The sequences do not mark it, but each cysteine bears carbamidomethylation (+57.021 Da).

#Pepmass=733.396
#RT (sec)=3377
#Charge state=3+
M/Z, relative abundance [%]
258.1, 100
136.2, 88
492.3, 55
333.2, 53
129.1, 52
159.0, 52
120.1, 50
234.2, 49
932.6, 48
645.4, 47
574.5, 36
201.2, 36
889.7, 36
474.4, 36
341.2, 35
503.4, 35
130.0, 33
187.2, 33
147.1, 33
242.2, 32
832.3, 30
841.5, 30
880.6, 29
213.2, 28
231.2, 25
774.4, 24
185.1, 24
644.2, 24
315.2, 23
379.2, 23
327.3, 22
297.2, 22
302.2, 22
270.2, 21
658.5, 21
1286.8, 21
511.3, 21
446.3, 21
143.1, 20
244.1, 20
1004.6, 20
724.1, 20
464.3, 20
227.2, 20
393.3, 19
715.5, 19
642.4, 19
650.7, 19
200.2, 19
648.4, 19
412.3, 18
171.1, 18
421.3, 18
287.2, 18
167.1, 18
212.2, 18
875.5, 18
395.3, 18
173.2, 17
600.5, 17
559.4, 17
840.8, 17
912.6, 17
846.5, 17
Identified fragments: y1 +K 147.1 | y2 +S 234.2 | y3 +V 333.2 | y3^2 167.1 | y4 +I 446.3 | y5 +G 503.4 | y6 +A 574.5 | y7 +A 645.4 | y8 +E 774.4 | y9 +T 875.5 | y10 +G 932.6 | y14 1286.8 | y14^2 644.2 | y19^2 889.7 | b3 +SGL 258.1 | b4 +Y 421.3 | b9 912.6 | y1-H2O 129.1 | y3-H2O 315.2 | y19-H2O^2 880.6 | immonium Y 136.2
Best match: SGLYPPPSLPSGLGTEAAGIVSK
ID confidence: confident
Other candidates: none close
Elemental formula: C99H160N24O32; Calculated mass: 2197.1630 Da; Matched intensity: 43%; Cleavages seen: 13 of 22; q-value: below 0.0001; Protein match: Quinone oxidoreductase 1 (qorA, P28304); Observed mass: 2197.166 Da

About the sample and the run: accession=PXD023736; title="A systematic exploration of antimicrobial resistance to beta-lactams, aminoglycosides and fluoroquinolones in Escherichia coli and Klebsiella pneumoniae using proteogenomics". Sample from Escherichia coli. Sample conditions: material: cell pellet; medium: Mueller-Hinton II broth; time: overnight culture. Digest: trypsin. Acquisition: HCD on Orbitrap Fusion Lumos. Fragment tolerance: 0.5 m/z.